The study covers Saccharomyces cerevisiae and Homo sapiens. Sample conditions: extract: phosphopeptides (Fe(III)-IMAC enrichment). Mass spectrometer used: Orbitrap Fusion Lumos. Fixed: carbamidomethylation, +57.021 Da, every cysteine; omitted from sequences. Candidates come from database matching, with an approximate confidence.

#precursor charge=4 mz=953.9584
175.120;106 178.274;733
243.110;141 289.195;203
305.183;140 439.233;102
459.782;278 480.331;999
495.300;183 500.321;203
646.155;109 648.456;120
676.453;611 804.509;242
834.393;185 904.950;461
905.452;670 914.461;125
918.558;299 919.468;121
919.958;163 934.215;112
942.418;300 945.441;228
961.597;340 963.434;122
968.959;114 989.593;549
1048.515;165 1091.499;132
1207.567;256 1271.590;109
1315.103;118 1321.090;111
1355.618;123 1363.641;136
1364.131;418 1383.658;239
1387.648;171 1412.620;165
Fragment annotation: -
Interpretation: unidentified
Observed mass: 3811.804 Da